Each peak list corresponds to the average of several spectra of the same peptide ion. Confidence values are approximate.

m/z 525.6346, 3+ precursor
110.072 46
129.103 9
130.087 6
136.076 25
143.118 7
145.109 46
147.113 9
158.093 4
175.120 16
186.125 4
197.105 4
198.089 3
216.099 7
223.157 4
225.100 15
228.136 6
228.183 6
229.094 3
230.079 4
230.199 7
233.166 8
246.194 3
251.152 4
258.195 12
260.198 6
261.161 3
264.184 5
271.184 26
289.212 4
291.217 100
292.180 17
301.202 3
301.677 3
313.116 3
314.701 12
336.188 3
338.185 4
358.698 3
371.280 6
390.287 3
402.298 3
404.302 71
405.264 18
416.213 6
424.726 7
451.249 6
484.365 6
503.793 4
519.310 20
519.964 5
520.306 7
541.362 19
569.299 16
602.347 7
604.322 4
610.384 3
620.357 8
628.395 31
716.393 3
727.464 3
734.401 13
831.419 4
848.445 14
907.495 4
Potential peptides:
1. (itraq4)-FINTNNVSHLK(itraq4) 99%
Mods: an iTRAQ 4-plex tag on the N-terminus and an iTRAQ 4-plex tag on K11; Chemical formula: C65[13C]6H115N19[15N]2O19; Monoisotopic mass: 1573.8820 Da; Explained intensity: 72%; Bonds covered: 10 of 10; Residues the ladder does not order: none
Assignments: y1 (291.22), y2 (404.30), imm(H) (110.07), intact tag (145.11), y4 (628.40), y3++ (271.18), b3 (519.31), y3 (541.36), b2 (405.26), b1 (292.18), int(SH) (225.10), b6 (848.45), b5 (734.40), y4++ (314.70), b4 (620.36), b4-H2O (602.35), int(NT) (216.10), prec-NH3+++ 13C (520.31), int(IN) (228.14), prec-NH3+++ (519.96), a1 (264.18), int(SHL) (338.19), int(HL-CO) (223.16), b6-NH3 (831.42), int(HL) (251.15), int(SH-CO) (197.11), y5 (727.46), b5-H2O (716.39), int(NN) (229.09), int(NT-H2O) (198.09), y4-H2O (610.38)

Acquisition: Taxonomy: Plasmodium falciparum. These are HCD spectra.